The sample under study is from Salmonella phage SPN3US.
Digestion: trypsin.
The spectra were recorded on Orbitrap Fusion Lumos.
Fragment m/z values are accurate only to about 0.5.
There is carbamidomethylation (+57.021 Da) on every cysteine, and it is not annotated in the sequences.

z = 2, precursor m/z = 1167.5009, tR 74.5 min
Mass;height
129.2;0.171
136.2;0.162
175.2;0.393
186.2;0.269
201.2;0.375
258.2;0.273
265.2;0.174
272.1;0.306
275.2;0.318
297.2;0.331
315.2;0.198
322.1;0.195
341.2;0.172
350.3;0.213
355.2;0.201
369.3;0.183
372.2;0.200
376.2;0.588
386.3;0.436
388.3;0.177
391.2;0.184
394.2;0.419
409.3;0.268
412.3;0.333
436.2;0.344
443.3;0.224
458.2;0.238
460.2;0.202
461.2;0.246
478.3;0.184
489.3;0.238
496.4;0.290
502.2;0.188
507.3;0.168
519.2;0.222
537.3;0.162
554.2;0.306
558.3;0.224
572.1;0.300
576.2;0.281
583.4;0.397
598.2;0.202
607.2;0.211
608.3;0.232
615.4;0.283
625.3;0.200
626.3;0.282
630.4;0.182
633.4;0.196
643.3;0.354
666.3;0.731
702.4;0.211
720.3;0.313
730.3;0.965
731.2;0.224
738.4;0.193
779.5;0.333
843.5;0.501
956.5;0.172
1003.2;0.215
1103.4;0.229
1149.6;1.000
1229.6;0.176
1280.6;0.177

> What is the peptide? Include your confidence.
1) AEGQADAAM[+15.9949]EDGDTLIFM[+15.9949]NFR - 99%

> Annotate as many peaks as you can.
175.2  y1
201.2  b2
258.2  b3
369.3  b4-NH3
386.3  b4
436.2  y3
554.2  b6-H2O
583.4  y4
615.4  a7 or y10++
625.3  b7-H2O
626.3  b7-NH3
643.3  b7
730.3  y5
731.2  y5 M+1
843.5  y6
956.5  y7
1229.6  y10

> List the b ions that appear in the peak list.
b2, b3, b4 and b7.

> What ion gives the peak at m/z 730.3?
The peak at m/z 730.3 is assigned to y5, which represents the last 5 residues (FMNFR), charge 1+.